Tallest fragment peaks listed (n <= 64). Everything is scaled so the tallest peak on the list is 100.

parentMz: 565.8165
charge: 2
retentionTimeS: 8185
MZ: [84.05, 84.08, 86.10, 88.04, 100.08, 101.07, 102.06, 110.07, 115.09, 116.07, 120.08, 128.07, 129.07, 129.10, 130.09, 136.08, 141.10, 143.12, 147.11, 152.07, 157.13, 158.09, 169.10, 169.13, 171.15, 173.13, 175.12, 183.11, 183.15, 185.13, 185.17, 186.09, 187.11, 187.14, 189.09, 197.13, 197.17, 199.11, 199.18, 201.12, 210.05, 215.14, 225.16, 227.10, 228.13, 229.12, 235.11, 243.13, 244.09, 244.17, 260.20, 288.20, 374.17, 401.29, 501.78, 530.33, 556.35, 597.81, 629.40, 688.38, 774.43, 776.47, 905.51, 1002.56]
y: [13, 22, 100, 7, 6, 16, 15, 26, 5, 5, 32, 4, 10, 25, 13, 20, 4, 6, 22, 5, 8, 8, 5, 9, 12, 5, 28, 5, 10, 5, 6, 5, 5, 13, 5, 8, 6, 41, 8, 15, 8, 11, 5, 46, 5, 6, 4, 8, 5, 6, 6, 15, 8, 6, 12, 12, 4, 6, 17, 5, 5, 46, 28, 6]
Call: GAPEFVELLR, probability 0.99
Chemical formula: C52H83N13O15
Intensity explained: 44%
Taxon: Caenorhabditis elegans
Neutral mass: 1129.618 Da
Ions assigned: 84.05 imm. E-H2O | 86.10 imm. L/I | 101.07 a2 | 102.06 imm. E | 120.08 imm. F | 129.07 b2 | 158.09 y1-NH3 | 175.12 y1 | 288.20 y2 | 374.17 internal-PEF | 401.29 y3 | 501.78 y8++ | 530.33 y4 | 629.40 y5 | 776.47 y6 | 905.51 y7 | 1002.56 y8

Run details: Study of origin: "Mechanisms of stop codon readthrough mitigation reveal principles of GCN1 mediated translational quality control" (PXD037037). The study covers Caenorhabditis elegans and Homo sapiens. Digestion: trypsin. Which instrument and fragmentation? Q Exactive HF and HCD.